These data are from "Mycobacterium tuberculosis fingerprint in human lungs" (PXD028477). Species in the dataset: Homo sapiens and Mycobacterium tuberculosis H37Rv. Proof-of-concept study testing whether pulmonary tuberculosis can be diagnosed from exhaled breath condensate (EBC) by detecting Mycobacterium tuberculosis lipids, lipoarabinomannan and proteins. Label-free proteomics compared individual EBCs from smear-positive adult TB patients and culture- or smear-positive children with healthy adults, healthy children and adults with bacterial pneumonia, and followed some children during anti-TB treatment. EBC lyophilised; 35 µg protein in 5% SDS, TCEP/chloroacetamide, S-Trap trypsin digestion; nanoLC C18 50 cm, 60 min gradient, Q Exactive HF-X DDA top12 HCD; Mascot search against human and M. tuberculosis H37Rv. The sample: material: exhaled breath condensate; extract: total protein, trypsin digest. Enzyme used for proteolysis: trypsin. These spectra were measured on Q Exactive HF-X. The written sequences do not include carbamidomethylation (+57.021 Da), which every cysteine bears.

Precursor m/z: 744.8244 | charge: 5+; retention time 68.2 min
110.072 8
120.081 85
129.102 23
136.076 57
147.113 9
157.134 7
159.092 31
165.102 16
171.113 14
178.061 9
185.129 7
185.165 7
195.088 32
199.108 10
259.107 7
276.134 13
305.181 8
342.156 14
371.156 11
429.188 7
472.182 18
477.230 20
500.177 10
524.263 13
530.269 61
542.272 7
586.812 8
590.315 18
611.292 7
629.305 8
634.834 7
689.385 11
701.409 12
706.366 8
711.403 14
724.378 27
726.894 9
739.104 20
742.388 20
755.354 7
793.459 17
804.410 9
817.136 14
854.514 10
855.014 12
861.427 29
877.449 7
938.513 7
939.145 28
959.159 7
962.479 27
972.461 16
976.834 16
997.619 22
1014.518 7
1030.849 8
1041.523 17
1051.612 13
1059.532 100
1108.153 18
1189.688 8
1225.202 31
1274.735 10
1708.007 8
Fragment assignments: y(11) at 1059.532, imm F at 120.081, y(11) 2+ at 530.269, imm Y at 136.076, b(2) at 195.088, b(23) 2+ at 1225.202, y(9) at 861.427, y(10) at 962.479, b(7)-H2O at 724.378, y(1)-H2O at 129.102, b(21) 3+ at 739.104, y(5) at 477.230, b(7) at 742.388, y(6) at 590.315, b(21) 2+ at 1108.153, b(22) 3+ at 793.459, y(11)-H2O at 1041.523, internal VA at 171.113, b(23) 3+ at 817.136, b(3) at 342.156, b(5)-H2O at 524.263, b(20) 2+ at 1051.612, b(20) 3+ at 701.409, internal PTGD at 371.156, y(7) at 689.385, b(24) 2+ at 1274.735, internal PT at 199.108, y(8) at 804.410, b(14) 2+ at 726.894, y(1) at 147.113, b(22) 2+ at 1189.688, imm H at 110.072, b(6) at 629.305, y(3) at 305.181, y(12) 2+ at 586.812, b(4) at 429.188, b(9) at 938.513, internal IA at 185.129, b(12) 2+ at 634.834, b(5) at 542.272, b(6)-H2O at 611.292, internal IA-CO at 157.134
Sequence: GHFSISIPVKSDIAPVARLLIYAVLPTGDVIGDSAK
Confidence in the match: high, 99%
Modifications: none | Calculated monoisotopic mass: 3719.0662 Da | Bonds covered: 23 of 35 | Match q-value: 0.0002 | Source protein: Alpha-2-macroglobulin (A2M, P01023) | Protein positions: 522-557 | Organism: Homo sapiens | Measured neutral mass: 3719.086 Da | Order not fixed by the main ion series: G1-H2, P8-V9, K10-D12, I13-A14, P15-L20, G32-D33, S34-A35